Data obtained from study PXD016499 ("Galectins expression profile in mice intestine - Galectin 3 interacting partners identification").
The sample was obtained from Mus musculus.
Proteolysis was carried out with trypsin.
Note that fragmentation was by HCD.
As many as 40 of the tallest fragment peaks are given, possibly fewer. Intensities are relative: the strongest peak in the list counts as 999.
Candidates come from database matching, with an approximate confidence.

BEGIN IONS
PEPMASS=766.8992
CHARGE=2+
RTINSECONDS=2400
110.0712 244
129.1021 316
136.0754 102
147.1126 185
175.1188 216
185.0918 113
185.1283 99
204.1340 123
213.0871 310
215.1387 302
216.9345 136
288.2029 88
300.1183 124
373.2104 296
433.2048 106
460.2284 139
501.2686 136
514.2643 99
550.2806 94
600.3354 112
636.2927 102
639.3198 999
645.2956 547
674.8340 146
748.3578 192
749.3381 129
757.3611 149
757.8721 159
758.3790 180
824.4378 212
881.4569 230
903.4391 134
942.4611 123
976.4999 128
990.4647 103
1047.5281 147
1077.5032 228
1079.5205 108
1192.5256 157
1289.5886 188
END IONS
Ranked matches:
1. IAAPGGGGAGPPAVGGGGGR (prob. 0.90)
PTMs: none
Elemental formula: C64H105N23O21
Calculated mass: 1531.7855 Da
Precursor mass error: -1.1 ppm
Backbone bonds with an ion: 6 of 19
Termini: one end was not made by the enzyme
Order not fixed by the main ion series: I1-A2, P4-A9, P11-V14
What each peak is: 639.3198 y17++, 881.4569 y11, 175.1188 y1, 824.4378 y10, 758.3790 precursor-NH3++, 674.8340 y18++, 460.2284 y6, 185.1283 b2